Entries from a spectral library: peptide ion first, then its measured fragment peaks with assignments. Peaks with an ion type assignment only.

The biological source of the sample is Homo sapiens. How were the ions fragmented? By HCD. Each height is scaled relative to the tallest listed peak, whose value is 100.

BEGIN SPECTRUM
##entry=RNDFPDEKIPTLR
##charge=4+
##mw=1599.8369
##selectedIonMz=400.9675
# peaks
	[120.081]=75 <Imm-F>
	[175.120]=11 <y1>
	[213.087]=10 <internal-PD>
	[342.133]=8 <internal-PDE>
	[386.179]=100 <b3>
	[468.293]=7 <y4-H2O>
	[470.226]=9 <internal-PDEK>
	[486.305]=58 <y4>
	[533.249]=22 <b4>
	[534.807]=21 <y9(2+)>
	[599.385]=15 <y5>
	[727.485]=7 <y6>
END SPECTRUM
Confidence in the match: 99%

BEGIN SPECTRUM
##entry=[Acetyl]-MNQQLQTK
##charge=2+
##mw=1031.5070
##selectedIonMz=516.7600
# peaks
	[129.103]=27 <y1-H2O>
	[130.087]=18 <y1-NH3>
	[146.064]=100 <a1>
	[147.113]=36 <y1>
	[174.059]=90 <b1>
	[230.150]=16 <y2-H2O>
	[243.109]=64 <internal-NQ>
	[248.161]=93 <y2>
	[288.101]=21 <b2>
	[358.209]=35 <y3-H2O>
	[359.191]=43 <y3-NH3>
	[364.209]=18 <y6-H2O(2+)>
	[371.168]=27 <internal-NQQ>
	[376.220]=39 <y3>
	[416.160]=15 <b3>
	[489.304]=91 <y4>
	[527.196]=17 <b4-NH3>
	[544.218]=19 <b4>
	[599.356]=18 <y5-H2O>
	[600.338]=41 <y5-NH3>
	[617.363]=79 <y5>
	[728.395]=35 <y6-NH3>
	[745.419]=32 <y6>
	[842.437]=46 <y7-NH3>
	[859.464]=67 <y7>
END SPECTRUM
Confidence in the match: 99%

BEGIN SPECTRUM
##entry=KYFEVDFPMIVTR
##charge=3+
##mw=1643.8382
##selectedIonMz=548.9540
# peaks
	[120.082]=87 <Imm-F>
	[136.076]=7 <Imm-Y>
	[175.120]=16 <y1>
	[201.106]=21 <internal-PM-CO>
	[201.124]=5 <internal-VT>
	[229.101]=18 <internal-PM>
	[259.141]=10 <y2-NH3>
	[276.168]=13 <y2>
	[277.120]=6 <internal-FE>
	[283.145]=7 <internal-YF-CO>
	[311.141]=5 <internal-YF>
	[342.186]=7 <internal-PMI>
	[358.712]=58 <y6(2+)>
	[375.237]=51 <y3>
	[439.236]=6 <b3>
	[440.183]=6 <internal-YFE>
	[488.322]=100 <y4>
	[491.213]=7 <internal-FEVD>
	[568.279]=14 <b4>
	[619.363]=85 <y5>
	[667.347]=13 <b5>
	[716.416]=94 <y6>
	[764.365]=6 <b6-H2O>
	[782.375]=62 <b6>
	[863.486]=5 <y7>
	[901.449]=8 <a7>
	[911.436]=6 <b7-H2O>
	[929.445]=45 <b7>
	[1157.543]=8 <b9>
END SPECTRUM
Confidence in the match: 99%